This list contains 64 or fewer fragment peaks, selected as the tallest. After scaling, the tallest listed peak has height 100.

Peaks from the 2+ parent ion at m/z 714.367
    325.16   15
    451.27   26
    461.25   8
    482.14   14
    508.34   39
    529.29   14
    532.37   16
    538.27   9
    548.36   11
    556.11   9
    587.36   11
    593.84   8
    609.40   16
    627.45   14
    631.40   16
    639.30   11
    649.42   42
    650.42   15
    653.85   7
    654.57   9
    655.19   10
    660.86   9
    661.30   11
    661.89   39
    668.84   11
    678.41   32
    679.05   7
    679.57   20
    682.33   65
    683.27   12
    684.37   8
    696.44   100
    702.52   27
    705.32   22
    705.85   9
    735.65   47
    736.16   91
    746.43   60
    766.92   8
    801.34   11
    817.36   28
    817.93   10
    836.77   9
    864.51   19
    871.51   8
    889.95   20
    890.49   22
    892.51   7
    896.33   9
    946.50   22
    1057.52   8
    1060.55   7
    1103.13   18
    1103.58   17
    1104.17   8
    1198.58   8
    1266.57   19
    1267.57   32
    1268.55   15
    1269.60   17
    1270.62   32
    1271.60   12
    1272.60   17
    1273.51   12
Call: (tmtpro)-GGIVDAEFC(cam)R - very strong, 98%
Modified residues: a TMTpro tag on the N-terminus and carbamidomethylation on C9
Calculated mass: 1426.7199 Da
Intensity explained: 21%
Bonds covered: 5 of 9
Taxon: Streptomyces formicae
Precursor neutral mass: 1426.719 Da
Cleavage: one end was not made by the enzyme
Labelled peaks: y3+ +FC(cam)R = 482.14 | y5+ +AE = 682.33 | y7+ +VD = 896.33 | b3+ +(tmtpro)-GGI = 532.37 | b4+ +V = 631.40 | b5+ +D = 746.43 | b6+ +A = 817.36 | b7+ +E = 946.50 | precursor-H2O++ = 705.32 | y5+ isotope = 683.27

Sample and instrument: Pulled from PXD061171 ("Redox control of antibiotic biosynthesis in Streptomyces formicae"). Sampled organism(s): Streptomyces formicae. Experimental condition: material: whole-cell biomass; medium: SFM agar; time: 5 days growth. Digestion: trypsin. Setup: Orbitrap Eclipse, CID. Low-resolution MS/MS; allow 0.5 m/z on fragment masses.